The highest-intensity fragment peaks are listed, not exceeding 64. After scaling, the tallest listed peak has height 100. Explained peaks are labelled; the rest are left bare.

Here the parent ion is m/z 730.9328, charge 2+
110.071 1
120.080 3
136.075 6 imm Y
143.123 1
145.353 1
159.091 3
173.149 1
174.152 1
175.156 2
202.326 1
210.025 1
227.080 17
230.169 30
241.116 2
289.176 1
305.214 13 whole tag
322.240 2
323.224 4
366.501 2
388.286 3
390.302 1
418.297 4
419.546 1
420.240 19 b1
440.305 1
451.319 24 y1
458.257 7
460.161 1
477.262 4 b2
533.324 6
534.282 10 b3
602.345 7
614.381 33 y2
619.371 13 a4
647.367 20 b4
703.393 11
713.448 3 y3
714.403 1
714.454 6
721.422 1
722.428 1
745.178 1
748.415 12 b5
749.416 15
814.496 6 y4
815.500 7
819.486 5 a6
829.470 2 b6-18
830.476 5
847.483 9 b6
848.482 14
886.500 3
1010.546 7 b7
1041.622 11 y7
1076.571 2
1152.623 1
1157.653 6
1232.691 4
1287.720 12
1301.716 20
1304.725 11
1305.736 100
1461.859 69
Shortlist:
* [TMTpro]-DGGITVYK[TMTpro] - very strong, 99%
Modifications: a TMTpro tag on the N-terminus and a TMTpro tag on K8
Elemental formula: C54[13C]14H111N11[15N]4O19
Theoretical neutral mass: 1459.8532 Da
Cleavages seen: 7 of 7
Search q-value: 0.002
Neutral mass: 1459.851 Da

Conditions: Digestion protease: trypsin. Note that the instrument was Orbitrap Exploris 480. Fragment m/z values are singly charged equivalents where a charge could be assigned, and as recorded otherwise.